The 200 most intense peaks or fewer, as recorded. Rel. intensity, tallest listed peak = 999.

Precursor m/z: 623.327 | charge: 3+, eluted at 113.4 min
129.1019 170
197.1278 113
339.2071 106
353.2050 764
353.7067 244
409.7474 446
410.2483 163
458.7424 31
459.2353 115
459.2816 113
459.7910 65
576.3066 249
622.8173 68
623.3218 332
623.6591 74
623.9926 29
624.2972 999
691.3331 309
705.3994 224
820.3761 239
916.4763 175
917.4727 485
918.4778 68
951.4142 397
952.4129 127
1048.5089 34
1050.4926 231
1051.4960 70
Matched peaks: 576.3066 is y6, 691.3331 is y7, 820.3761 is y8, 951.4142 is y9, 1050.4926 is y10, 705.3994 is b7, 353.2050 is b7++, 409.7474 is b8++, 459.2816 is b9++, 623.3218 is precursor+++, 353.7067 is b7++ M+1, 410.2483 is b8++ M+1, 623.6591 is precursor+++ M+1, 623.9926 is precursor+++ M+2, 952.4129 is y9 M+1, 1051.4960 is y10 M+1
Possible identities: {"KGITAPHLVMEN(deam)GSGLSR": "90%"}
Mods: deamidation on N12
Monoisotopic mass: 1866.9622 Da
Bond coverage: 6 of 17
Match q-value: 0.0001
Source protein: D-alanyl-D-alanine carboxypeptidase (dacB, Q88L37)
Position in protein: 339-356
Protein's organism: Pseudomonas putida
Order not fixed by the main ion series: K1-H7, G13-R18

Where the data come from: The sample was taken from Pseudomonas putida KT2440. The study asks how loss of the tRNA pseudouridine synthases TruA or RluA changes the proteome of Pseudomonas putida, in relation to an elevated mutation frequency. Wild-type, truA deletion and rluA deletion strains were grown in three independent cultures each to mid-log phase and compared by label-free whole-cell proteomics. Sample conditions: strain: PaW85 (KT2440 isogenic); material: whole cells; genotype: truA deletion; medium: M9 glucose + casamino acids; time: mid-log phase. Proteolysis: trypsin. The mass spectrometer was LTQ Orbitrap XL.